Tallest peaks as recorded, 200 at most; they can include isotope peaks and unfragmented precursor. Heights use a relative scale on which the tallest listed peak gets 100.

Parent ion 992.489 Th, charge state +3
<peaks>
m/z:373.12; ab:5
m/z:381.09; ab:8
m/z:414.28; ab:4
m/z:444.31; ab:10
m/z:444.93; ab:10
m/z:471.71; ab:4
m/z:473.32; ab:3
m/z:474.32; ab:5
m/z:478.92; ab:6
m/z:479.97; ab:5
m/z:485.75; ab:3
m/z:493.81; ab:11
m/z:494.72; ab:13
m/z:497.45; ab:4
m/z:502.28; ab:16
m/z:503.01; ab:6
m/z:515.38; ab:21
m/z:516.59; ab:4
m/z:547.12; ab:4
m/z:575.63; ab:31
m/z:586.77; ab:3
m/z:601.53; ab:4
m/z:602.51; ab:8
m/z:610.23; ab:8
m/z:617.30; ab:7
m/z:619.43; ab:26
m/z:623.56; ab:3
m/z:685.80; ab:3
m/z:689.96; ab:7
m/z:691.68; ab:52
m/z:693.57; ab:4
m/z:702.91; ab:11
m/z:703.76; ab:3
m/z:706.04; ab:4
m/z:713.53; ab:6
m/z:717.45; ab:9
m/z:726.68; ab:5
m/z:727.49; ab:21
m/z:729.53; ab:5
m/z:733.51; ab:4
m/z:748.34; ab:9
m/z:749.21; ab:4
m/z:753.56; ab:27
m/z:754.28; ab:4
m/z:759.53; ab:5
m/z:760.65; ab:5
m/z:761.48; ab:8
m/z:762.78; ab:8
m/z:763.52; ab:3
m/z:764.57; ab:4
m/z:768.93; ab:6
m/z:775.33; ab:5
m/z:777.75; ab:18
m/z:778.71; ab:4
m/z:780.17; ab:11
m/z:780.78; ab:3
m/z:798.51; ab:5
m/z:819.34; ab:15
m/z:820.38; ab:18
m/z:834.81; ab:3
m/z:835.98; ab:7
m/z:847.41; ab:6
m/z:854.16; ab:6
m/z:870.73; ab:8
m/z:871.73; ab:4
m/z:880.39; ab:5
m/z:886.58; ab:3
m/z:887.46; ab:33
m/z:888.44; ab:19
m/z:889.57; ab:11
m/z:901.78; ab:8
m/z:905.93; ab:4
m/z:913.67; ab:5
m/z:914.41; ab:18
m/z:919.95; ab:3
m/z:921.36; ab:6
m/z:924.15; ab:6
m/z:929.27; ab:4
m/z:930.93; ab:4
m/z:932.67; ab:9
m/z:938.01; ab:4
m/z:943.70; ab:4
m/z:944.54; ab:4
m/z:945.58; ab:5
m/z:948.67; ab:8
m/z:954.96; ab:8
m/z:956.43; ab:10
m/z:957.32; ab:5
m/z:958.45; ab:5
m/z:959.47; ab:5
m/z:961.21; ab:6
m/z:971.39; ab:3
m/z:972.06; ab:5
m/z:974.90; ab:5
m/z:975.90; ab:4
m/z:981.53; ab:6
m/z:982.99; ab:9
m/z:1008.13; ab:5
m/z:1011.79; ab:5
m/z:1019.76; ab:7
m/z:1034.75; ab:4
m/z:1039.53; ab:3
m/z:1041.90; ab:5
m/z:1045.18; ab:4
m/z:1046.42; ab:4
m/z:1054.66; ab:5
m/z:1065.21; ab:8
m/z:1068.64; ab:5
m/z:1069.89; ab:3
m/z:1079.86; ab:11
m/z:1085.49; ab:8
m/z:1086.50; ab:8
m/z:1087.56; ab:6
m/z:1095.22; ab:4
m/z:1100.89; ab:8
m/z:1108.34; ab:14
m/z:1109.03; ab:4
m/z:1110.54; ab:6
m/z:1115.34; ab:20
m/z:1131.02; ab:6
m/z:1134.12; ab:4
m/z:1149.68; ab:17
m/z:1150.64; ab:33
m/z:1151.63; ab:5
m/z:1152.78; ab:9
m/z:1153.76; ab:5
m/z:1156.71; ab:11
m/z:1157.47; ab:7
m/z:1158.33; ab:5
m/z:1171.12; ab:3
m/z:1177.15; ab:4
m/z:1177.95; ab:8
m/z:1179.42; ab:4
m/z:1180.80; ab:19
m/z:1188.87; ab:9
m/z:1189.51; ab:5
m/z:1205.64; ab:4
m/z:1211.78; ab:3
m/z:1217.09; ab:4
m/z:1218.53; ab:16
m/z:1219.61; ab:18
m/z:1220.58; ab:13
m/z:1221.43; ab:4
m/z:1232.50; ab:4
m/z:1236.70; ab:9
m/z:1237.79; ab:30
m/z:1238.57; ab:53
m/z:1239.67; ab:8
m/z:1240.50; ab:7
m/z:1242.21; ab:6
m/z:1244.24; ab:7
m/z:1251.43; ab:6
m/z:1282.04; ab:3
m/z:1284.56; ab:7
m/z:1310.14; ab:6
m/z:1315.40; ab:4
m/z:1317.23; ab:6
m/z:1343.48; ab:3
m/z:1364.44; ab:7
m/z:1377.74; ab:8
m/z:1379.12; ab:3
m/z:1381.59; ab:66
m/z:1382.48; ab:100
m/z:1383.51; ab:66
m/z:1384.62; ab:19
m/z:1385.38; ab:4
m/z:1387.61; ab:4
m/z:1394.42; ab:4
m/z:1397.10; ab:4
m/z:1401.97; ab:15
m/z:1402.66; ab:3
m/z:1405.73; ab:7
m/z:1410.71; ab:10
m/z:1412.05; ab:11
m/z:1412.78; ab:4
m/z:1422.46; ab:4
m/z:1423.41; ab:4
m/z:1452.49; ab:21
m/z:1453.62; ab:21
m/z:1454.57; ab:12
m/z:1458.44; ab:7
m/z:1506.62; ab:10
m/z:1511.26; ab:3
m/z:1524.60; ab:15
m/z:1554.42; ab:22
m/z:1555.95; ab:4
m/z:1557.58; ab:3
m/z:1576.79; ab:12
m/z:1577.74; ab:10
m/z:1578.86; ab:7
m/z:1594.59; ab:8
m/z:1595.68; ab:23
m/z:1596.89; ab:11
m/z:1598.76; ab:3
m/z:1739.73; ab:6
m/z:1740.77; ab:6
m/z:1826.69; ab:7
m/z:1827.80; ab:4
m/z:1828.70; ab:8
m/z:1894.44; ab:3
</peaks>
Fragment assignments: 502.28 y3, 617.30 y4, 748.34 y5, 819.34 y6, 956.43 y7, 1085.49 y8, 1284.56 y10, 1381.59 y11, 691.68 y11 2+, 1452.49 y12, 777.75 y13 2+, 1739.73 y14, 1826.69 y15, 414.28 b2, 515.38 b3, 759.53 b5, 887.46 b6, 1149.68 b8, 575.63 b8 2+, 1236.70 b9, 762.78 b11 2+, 1237.79 b20 2+, 1219.61 b9-NH3, 753.56 b11-H2O 2+, 1576.79 b12-H2O, 749.21 y5 M+1, 888.44 b6 M+1, 957.32 y7 M+1, 1220.58 b9-NH3 M+1, 1453.62 y12 M+1, 1577.74 b12-H2O M+1, 1740.77 y14 M+1, 1827.80 y15 M+1
Interpretation: [+229.1629]-IATPFQVYSWTAPQAEHAMDC[+125.0477]VR, 0.99
Formula: C131[13C]4H200N33[15N]O38S2 | Monoisotopic mass: 2974.4309 Da | Bond coverage: 16 of 22 | Neutral mass: 2974.445 Da | Residues whose order the peaks leave open: I1-A2, P4-F5, V7-Y8, Q14-A15, C21-R23

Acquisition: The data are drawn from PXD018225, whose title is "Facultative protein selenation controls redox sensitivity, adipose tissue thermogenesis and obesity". Sample species: Mus musculus. The enzyme used for digestion was trypsin. Fragmentation by CID; spectra measured on LTQ Orbitrap Velos. The fragment scans are low resolution (about ±0.5 m/z).